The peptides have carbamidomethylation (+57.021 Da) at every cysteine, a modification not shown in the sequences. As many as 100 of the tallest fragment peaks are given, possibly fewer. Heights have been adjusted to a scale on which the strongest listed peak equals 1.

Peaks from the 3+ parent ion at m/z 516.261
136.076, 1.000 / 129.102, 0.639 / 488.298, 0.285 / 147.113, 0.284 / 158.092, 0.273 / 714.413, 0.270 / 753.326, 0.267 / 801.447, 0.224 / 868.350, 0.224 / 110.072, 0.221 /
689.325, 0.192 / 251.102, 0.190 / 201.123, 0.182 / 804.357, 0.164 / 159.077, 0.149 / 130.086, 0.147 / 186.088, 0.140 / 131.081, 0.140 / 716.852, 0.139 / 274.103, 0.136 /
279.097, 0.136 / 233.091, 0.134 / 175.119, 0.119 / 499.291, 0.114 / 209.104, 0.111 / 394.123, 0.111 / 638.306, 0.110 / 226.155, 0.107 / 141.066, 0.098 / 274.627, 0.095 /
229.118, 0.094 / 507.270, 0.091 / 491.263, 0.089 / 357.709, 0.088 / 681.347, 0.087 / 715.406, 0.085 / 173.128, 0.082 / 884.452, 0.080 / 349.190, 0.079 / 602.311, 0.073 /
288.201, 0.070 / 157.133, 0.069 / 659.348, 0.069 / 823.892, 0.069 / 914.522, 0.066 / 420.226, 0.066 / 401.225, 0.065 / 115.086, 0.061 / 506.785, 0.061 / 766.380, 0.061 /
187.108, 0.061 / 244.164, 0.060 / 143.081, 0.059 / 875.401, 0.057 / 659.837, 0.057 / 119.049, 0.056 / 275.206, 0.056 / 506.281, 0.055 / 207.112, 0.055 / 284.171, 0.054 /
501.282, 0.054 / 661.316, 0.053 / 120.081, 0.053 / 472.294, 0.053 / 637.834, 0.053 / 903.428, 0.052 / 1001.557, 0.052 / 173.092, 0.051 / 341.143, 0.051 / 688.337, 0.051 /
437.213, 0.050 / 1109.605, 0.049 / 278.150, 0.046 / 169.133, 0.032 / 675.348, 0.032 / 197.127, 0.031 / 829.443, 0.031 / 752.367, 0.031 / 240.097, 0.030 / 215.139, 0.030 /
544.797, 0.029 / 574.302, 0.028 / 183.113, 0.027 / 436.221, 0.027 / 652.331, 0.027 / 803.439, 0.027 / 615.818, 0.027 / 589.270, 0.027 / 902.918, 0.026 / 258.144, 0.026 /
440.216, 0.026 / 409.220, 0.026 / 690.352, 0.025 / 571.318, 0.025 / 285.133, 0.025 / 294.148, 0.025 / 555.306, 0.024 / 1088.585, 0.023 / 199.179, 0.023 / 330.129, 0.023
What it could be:
1) NASADSSLSPDQVKK, 0.99
Modifications: none; Theoretical neutral mass: 1545.7635 Da; Explained intensity: 31%; Bond coverage: 11 of 14; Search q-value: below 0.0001; Taxon: Nasonia vitripennis; Observed mass: 1545.761 Da
Explained peaks: y(1)-H2O at 129.10; y(1)-NH3 at 130.09; y(1) at 147.11; a(2) at 158.09; b(2) at 186.09; internal-SAD at 274.10; y(2) at 275.21; internal-PDQ at 341.14; y(6)-NH3²⁺ at 349.19; y(6)²⁺ at 357.71; y(7)²⁺ at 401.23; y(9)²⁺ at 501.28; y(10)²⁺ at 544.80; y(11)²⁺ at 602.31; y(12)²⁺ at 637.83; y(13)²⁺ at 681.35; y(6) at 714.41; y(14)²⁺ at 716.85; y(7) at 801.45; y(8) at 914.52; y(9) at 1001.56; y(10) at 1088.59
Likely interfering peptide: YDDM[+15.9949]AAAMK, charge 2, m/z 516.21; its peaks: y(2) at 278.15; b(2) at 279.10; b(3) at 394.12; y(4) at 420.23; y(5) at 491.26; y(7) at 753.33; y(8) at 868.35

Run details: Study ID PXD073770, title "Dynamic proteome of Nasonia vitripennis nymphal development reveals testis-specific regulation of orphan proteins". Derived from Nasonia vitripennis. Proteolytic enzyme: trypsin. MS/MS acquired on Q Exactive HF.